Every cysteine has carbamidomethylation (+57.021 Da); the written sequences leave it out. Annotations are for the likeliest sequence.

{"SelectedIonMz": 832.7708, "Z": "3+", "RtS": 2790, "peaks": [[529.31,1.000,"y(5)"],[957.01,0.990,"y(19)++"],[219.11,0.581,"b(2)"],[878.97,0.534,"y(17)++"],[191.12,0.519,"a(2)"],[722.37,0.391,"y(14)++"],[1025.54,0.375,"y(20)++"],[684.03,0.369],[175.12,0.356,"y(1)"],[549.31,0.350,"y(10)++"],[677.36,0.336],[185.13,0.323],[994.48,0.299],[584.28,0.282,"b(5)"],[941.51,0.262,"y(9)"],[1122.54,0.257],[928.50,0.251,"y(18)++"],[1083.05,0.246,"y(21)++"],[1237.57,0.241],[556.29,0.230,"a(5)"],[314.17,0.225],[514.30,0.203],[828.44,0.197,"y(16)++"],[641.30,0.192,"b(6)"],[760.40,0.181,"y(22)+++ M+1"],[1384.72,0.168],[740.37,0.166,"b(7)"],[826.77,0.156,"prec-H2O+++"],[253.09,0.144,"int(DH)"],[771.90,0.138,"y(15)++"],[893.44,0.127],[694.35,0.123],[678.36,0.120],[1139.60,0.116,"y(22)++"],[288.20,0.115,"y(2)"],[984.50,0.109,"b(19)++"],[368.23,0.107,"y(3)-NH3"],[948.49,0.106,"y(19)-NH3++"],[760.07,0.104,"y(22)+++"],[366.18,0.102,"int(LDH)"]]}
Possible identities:
* AFLDHGVTLVGSSDRPVTDGSPLR | 99%
Mods: none; Elemental formula: C108H174N32O36; Mass error: +5.5 ppm; Explained intensity: 75%; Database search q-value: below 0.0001; Measured neutral mass: 2495.291 Da; Order not fixed by the main ion series: A1-F2, G11-D14, P16-D19, G20-P22

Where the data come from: Species of origin: Streptomyces peucetius subsp. caesius. Digest: trypsin. The spectra come from Q Exactive HF, and fragmentation was by HCD.